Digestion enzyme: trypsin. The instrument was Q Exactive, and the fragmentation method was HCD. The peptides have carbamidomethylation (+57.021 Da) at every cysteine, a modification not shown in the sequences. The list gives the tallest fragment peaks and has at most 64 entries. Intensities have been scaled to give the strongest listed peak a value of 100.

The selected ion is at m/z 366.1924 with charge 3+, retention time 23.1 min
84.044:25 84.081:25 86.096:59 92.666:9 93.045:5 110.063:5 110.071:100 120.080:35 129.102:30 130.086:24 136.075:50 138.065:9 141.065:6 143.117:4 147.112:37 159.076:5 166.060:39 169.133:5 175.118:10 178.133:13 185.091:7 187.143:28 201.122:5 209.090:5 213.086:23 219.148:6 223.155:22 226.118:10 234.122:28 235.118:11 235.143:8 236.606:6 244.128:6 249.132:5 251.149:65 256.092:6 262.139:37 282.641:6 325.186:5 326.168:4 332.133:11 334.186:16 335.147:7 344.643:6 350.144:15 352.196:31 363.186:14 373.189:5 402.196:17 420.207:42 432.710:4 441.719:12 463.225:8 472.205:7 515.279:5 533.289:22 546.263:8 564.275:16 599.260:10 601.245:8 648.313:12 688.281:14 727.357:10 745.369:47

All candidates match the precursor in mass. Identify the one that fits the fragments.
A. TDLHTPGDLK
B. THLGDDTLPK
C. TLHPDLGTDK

Selected: C, TLHPDLGTDK. Counting the matched b and y ions gives 1 for A, 4 for B and 12 for C.

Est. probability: 99%
Peak assignments:
immonium K-NH3: 84.081
immonium L/I: 86.096
immonium H: 110.071
y1-H2O: 129.102
y1-NH3: 130.086
internal GT-H2O: 141.065
y1: 147.112
internal GT: 159.076
internal PD-CO: 185.091
a2: 187.143
internal PD: 213.086
internal LH-CO: 223.155
internal HP: 235.118
y2-H2O: 244.128
internal LH: 251.149
y2: 262.139
b5^2+: 282.641
internal PDL: 326.168
b3-H2O: 334.186
internal HPD: 350.144
b3: 352.196
y3: 363.186
y7^2+: 373.189
y4-H2O: 402.196
y4: 420.207
y8-H2O^2+: 432.710
y8^2+: 441.719
internal LHPD: 463.225
y5-H2O: 515.279
y5: 533.289
b5-H2O: 546.263
b5: 564.275
internal PDLGTD: 599.260
y6: 648.313
y7-H2O: 727.357
y7: 745.369